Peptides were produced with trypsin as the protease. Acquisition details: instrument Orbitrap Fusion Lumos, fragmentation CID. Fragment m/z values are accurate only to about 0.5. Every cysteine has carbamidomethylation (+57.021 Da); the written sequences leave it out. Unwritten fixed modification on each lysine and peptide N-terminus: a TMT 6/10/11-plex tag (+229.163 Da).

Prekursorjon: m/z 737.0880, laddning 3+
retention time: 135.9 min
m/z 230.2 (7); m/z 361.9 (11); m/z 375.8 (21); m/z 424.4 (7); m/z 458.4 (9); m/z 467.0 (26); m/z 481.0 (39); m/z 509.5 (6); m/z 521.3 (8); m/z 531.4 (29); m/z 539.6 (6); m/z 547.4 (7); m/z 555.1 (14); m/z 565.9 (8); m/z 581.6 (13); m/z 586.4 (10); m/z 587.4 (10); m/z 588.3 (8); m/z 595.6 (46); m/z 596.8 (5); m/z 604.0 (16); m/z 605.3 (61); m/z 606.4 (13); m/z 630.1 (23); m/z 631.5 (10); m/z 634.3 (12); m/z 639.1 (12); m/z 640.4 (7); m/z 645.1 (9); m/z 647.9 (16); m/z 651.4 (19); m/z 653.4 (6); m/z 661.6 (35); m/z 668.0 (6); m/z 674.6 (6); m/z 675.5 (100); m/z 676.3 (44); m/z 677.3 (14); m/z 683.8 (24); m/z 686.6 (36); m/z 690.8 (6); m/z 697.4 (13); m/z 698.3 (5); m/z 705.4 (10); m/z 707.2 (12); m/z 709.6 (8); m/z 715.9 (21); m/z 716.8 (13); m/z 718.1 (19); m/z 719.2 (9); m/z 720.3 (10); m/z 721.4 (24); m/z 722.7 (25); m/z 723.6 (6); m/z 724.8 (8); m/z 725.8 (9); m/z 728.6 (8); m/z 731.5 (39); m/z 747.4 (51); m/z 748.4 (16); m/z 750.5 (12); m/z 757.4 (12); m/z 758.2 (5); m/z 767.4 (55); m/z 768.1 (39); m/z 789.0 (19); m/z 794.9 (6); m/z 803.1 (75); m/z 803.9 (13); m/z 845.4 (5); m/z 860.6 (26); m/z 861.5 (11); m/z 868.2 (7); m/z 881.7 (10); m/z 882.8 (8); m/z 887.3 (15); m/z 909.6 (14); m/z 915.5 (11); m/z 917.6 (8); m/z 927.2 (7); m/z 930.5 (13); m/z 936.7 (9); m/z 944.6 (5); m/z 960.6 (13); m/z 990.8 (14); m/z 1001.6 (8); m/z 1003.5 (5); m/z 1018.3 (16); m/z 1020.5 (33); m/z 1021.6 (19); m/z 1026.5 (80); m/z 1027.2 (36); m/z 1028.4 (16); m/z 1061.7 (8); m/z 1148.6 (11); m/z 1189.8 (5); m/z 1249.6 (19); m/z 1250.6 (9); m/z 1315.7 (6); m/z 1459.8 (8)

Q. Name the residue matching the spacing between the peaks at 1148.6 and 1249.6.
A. The distance between the peaks is 101.0, which fits the residue mass of threonine (T), 101.0.

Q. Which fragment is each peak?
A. b7^2+ (675.5), b10^2+ (803.1), y5 (605.3), b9^2+ (767.4), y7 (747.4), b6^2+ (595.6), y6 (676.3), b4^2+ (481.0), y9 (1020.5), b5^2+ (531.4), y8 (860.6), y13-H2O^2+ (721.4), b2^2+ (375.8), y11 (1249.6), y9 isotope (1021.6), b14^2+ (1018.3), y7 isotope (748.4), y6 isotope (677.3), b4 (960.6), y5 isotope (606.4), b2 (750.5), y8 isotope (861.5), y10 (1148.6), b13^2+ (936.7), y11 isotope (1250.6), b5 (1061.7), y13 (1459.8), b3^2+ (424.4), b6 (1189.8), y9-NH3 (1003.5)

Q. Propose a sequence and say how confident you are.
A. KYPITQCLAAPAVYR - confident, 99%

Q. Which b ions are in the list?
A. b2, b3, b4, b5, b6, b7, b9, b10, b13 and b14.

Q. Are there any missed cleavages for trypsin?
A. Missed cleavage count: 1; located after K1.

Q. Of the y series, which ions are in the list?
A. y5, y6, y7, y8, y9, y10, y11 and y13.

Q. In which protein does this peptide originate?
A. medium-chain acyl-CoA ligase (Acsm1, A0A0G2K125), residues 388 to 402.